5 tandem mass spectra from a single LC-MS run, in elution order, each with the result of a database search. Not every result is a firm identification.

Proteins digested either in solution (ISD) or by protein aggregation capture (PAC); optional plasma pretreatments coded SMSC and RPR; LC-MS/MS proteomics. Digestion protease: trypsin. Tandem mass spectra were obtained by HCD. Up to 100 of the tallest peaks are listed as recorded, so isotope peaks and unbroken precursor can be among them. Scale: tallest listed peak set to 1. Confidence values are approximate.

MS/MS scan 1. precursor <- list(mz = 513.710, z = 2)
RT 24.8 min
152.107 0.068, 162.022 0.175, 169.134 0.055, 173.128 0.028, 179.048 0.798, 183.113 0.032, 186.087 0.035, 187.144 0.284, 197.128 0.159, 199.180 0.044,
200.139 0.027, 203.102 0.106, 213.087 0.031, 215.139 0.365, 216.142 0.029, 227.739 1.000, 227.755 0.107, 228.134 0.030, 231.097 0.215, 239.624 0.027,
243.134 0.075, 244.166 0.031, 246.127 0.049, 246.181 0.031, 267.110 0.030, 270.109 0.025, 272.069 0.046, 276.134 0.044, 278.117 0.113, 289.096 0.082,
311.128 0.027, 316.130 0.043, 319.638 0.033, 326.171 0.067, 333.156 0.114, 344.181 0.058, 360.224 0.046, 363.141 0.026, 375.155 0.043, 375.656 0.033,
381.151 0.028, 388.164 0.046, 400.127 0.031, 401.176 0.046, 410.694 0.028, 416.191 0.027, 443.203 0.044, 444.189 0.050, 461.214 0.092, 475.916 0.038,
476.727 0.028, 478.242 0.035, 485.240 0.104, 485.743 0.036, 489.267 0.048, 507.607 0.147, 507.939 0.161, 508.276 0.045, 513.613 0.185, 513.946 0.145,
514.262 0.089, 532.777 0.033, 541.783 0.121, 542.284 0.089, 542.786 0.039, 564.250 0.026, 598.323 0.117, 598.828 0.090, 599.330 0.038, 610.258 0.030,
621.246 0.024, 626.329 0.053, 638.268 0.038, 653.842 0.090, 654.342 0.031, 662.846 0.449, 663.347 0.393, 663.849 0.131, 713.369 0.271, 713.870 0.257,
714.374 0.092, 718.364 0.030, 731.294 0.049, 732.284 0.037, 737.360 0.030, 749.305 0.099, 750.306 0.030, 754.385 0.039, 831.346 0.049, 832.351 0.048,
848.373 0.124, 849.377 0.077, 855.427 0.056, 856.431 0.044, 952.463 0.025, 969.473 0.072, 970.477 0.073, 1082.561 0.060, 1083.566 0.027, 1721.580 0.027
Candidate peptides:
1) QGFQC(cam)QVC(cam): 99%
Mods: carbamidomethylation on C5 and carbamidomethylation on C8; Share of listed intensity explained: 19%; Bonds covered: 6 of 7; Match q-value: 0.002; Order not fixed by the main ion series: Q1-G2
Explained peaks: y1 (179.048), b2 (186.087), y2 (278.117), b3-17 (316.130), b3 (333.156), y3-18 (388.164), b4-18 (443.203), b4-17 (444.189), b4 (461.214), b5 (621.246), b6-18 (731.294), b6 (749.305), b6 13C (750.306), b7-17 (831.346), b7-17 13C (832.351), b7 (848.373), b7 13C (849.377)

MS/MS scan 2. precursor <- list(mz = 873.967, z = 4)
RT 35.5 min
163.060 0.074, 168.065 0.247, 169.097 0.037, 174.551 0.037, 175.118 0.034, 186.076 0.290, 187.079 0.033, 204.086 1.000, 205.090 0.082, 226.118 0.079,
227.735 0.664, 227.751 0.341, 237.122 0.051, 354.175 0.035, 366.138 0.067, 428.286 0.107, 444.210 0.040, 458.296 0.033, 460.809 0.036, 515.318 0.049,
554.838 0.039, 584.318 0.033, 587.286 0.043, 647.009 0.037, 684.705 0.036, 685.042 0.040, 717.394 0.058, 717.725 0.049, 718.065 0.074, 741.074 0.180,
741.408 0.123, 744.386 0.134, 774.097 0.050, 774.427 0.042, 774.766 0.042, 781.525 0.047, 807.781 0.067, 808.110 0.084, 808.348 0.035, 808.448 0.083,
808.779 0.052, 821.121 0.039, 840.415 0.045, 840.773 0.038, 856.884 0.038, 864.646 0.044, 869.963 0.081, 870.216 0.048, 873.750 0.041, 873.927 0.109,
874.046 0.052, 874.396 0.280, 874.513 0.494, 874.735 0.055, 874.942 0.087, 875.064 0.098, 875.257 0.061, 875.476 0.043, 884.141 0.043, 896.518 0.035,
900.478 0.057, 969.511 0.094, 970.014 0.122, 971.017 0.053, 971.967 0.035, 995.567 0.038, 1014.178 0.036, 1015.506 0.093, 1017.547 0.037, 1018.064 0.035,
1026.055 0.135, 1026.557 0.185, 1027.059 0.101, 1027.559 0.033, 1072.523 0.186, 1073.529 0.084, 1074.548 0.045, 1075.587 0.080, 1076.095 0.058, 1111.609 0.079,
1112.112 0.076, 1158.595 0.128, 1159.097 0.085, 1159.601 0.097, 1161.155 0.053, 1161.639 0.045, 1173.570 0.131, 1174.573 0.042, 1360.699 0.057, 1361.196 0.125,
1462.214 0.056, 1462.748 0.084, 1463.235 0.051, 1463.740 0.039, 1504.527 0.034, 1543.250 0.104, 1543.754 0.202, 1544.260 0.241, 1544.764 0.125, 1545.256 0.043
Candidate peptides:
1) TSPQQKLIIVEGCQRQGAIVAVTGDGVNDSPALK: 90%
Mods: none; Share of listed intensity explained: 29%; Bonds covered: 14 of 33; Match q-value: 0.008; Order not fixed by the main ion series: T1-I8, I9-V10, E11-A18, N28-D29, P31-K34
Explained peaks: PQQ internal (354.175), y4 (428.286), y5 (515.318), b10^2 (554.838), y12^2 (587.286), b20^3 (717.394), b20^3 13C (717.725), b20^3 13C2 (718.065), b21^3 (741.074), b21^3 13C (741.408), y7 (744.386), b22^3 (774.097), b22^3 13C (774.427), b22^3 13C2 (774.766), b23^3 (807.781), b23^3 13C (808.110), b23^3 13C2 (808.448), b23^3 13C3 (808.779), b26^3 (884.141), b8 (896.518), y9 (900.478), b18^2 (969.511), b18^2 13C (970.014), y10 (1015.506), b19-17^2 (1017.547), b19^2 (1026.055), b19^2 13C (1026.557), b19^2 13C2 (1027.059), b19^2 13C3 (1027.559), y11 (1072.523), y11 13C (1073.529), b20^2 (1075.587), b20^2 13C (1076.095), y12 (1173.570), y12 13C (1174.573)

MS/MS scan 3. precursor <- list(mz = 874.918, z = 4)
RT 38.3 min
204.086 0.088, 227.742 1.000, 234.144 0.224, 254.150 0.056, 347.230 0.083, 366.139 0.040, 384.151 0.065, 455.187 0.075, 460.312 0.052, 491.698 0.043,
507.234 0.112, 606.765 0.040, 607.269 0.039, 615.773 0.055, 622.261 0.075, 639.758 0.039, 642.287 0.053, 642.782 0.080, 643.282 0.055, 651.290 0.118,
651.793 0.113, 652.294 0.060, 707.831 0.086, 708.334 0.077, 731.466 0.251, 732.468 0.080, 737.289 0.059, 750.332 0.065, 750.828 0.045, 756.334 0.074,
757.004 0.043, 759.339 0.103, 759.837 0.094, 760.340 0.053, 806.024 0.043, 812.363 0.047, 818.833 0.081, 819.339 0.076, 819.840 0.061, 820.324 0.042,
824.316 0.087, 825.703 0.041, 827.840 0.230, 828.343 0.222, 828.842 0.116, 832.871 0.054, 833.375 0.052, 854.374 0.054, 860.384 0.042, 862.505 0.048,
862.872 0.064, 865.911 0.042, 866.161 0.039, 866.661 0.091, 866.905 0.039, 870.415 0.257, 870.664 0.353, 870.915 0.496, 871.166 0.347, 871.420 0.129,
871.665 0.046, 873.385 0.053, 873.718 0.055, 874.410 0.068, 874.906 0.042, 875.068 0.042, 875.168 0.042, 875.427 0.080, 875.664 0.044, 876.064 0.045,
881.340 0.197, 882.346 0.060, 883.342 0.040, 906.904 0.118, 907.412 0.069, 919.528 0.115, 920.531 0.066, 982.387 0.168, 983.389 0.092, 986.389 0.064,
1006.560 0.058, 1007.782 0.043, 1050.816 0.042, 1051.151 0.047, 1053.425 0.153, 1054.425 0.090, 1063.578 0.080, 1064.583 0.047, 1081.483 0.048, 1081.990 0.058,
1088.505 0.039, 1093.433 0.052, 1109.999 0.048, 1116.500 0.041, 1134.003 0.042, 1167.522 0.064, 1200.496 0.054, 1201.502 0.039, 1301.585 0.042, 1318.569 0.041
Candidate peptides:
1) KEAESC(cam)DC(cam)LQGFQLTH(cam)SLGGGTGSGMGTLLISK: 50%
2) KEAESC(cam)DC(cam)LQGFQLTH(cam)SLGGGTGSGMGTLLLSK: 15%
These differ only by I and L, which have the same mass.
Explained peaks for the first candidate: y2 (234.144), y3 (347.230), y4 (460.312), b11^2 (639.758), y7 (731.466), y7 13C (732.468), b20^3 (759.339), y8 (862.505), parent-18^4 (870.415), parent-17^4 (870.664), parent-17^4 13C (870.915), parent-17^4 13C2 (871.166), parent-17^4 13C3 (871.420), y9 (919.528), y9 13C (920.531), y10 (1006.560), b30^3 (1050.816), b30^3 13C (1051.151), y11 (1063.578), y11 13C (1064.583), b18^2 (1081.483), b18^2 13C (1081.990), b31^3 (1088.505), b9 (1093.433), b19^2 (1109.999)

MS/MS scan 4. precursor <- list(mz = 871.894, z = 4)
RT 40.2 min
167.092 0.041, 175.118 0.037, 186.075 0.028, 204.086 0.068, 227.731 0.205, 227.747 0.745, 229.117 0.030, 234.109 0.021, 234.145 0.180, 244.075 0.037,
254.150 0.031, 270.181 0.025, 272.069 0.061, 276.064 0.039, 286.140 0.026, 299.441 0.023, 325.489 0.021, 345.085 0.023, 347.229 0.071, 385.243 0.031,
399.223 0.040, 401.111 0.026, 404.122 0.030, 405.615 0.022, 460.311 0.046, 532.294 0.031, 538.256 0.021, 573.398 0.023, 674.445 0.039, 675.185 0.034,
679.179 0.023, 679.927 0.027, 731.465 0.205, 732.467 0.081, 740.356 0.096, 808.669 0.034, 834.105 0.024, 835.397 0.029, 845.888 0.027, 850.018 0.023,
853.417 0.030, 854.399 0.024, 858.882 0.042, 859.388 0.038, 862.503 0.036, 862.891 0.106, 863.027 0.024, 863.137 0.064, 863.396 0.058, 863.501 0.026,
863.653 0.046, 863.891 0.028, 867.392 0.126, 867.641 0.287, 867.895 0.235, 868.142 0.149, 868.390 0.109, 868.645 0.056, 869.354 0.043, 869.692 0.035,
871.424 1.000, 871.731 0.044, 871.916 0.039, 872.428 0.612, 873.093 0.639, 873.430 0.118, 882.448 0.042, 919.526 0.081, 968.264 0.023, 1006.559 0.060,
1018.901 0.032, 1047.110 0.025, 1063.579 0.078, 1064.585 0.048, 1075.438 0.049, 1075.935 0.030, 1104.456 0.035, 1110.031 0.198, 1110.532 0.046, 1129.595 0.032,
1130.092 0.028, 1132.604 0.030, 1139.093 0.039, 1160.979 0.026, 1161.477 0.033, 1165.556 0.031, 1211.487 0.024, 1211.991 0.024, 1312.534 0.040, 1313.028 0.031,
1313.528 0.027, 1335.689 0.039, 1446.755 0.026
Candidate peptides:
1) EC(cam)ENC(cam)DC(cam)LQGFQLTH(cam)SLGGGTGSGMGTLLISK: 30%
Explained peaks: y2 (234.145), b2-18 (272.069), y3 (347.229), GTLL internal (385.243), b3-18 (401.111), C(cam)EN internal (404.122), y4 (460.311), y11^2 (532.294), y5 (573.398), y6 (674.445), b5-18 (675.185), y7 (731.465), y7 13C (732.467), y8 (862.503), parent-18^4 (867.392), parent-17^4 (867.641), parent-17^4 13C (867.895), parent-17^4 13C2 (868.142), parent-17^4 13C3 (868.390), y9 (919.526), b7 (968.264), y10 (1006.559), b16^2 (1018.901), y11 (1063.579), y11 13C (1064.585), b17^2 (1075.438), b17^2 13C (1075.935), y23-18^2 (1129.595), y23-18^2 13C (1130.092), b20^2 (1160.979), b20^2 13C (1161.477), b21^2 (1211.487), b21^2 13C (1211.991), y15 (1335.689)

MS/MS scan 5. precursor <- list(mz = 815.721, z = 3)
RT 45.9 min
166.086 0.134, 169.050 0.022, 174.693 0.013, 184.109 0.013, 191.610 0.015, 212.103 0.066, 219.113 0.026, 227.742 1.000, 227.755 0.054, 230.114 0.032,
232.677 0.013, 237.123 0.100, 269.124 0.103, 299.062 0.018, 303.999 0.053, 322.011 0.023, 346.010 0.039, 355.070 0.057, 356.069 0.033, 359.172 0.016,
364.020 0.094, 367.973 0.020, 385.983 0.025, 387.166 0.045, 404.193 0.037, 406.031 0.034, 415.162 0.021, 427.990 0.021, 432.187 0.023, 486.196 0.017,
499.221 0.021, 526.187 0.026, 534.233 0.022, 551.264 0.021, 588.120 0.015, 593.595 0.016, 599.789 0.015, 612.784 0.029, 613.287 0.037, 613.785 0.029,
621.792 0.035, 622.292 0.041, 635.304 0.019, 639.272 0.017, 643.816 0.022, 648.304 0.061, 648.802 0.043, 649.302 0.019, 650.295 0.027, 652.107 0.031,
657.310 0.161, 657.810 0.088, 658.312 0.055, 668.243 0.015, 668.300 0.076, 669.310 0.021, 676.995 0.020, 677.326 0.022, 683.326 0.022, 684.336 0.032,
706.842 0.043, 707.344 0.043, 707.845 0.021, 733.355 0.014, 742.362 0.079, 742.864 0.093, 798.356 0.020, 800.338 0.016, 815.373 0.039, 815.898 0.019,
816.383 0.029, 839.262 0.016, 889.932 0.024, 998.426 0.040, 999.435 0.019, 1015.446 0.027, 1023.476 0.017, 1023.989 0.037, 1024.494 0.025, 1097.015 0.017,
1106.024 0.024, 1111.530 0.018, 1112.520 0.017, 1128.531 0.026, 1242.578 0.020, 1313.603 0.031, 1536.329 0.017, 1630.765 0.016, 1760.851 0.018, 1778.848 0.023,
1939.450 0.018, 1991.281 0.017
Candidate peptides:
1) QTFIGHESDINAVAFFPNGYAF: 99%
Mods: none; Share of listed intensity explained: 43%; Bonds covered: 13 of 21; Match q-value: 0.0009; Order not fixed by the main ion series: Q1-T2, F3-H6, E7-D9, P17-G19
Explained peaks: y1 (166.086), b2-18 (212.103), y2-18 (219.113), b2 (230.114), y2 (237.123), PNG internal (269.124), b3-18 (359.172), PNGY internal (432.187), b9-18^2 (499.221), b11-18^2 (612.784), b11-17^2 (613.287), b11-17^2 13C (613.785), b11^2 (621.792), b11^2 13C (622.292), b12-18^2 (648.304), b12-18^2 13C (648.802), b12-18^2 13C2 (649.302), b12^2 (657.310), b12^2 13C (657.810), b12^2 13C2 (658.312), y6 (668.300), b6 (684.336), b13^2 (706.842), b13^2 13C (707.344), b13^2 13C2 (707.845), b14-18^2 (733.355), b14^2 (742.362), b14^2 13C (742.864), y7-17 (798.356), b9-17 (998.426), b9-17 13C (999.435), b9 (1015.446), b19^2 (1023.476), b10 (1128.531), b11 (1242.578), b12 (1313.603), b15 (1630.765), b16-17 (1760.851)